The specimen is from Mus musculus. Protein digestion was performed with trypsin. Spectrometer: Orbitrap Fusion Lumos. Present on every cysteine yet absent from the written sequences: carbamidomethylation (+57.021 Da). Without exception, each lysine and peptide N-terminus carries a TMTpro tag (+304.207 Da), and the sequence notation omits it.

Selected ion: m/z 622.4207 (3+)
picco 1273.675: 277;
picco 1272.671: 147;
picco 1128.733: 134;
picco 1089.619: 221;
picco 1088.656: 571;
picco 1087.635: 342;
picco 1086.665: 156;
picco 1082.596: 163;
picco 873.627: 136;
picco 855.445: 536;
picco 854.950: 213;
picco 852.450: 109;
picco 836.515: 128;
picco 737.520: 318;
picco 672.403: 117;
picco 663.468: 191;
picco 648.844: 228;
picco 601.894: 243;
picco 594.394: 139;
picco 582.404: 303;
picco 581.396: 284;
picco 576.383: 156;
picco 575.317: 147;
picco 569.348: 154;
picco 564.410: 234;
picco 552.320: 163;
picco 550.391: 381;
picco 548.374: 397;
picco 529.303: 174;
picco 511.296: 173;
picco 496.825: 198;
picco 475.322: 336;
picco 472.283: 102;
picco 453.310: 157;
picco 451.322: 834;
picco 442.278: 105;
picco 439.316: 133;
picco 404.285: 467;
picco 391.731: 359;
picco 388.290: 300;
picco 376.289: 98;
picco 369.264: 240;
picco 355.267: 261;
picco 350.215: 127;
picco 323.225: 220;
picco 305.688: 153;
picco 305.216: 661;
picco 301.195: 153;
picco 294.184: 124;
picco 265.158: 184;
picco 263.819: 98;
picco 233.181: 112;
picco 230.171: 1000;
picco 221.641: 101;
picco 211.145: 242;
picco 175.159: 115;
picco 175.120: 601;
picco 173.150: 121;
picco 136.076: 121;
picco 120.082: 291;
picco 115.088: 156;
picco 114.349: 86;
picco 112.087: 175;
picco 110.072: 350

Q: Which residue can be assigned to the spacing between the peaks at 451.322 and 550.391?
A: Peak-to-peak difference 99.069; matches valine (V), residue mass 99.068.

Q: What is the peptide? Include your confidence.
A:
#1 KPASPLIVK - 0.99

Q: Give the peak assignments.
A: 305.216 is intact tag, 369.264 is b1++, 451.322 is y1+, 453.310 is b3++, 496.825 is b4++, 550.391 is y2+, 601.894 is b6++, 737.520 is b1+, 1128.733 is y8+

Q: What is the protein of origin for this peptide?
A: G protein-regulated inducer of neurite outgrowth 3 (Gprin3, Q8BWS5), residues 528 to 536.

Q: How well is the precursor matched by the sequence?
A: Calculated m/z: 622.4183; error: +3.8 ppm.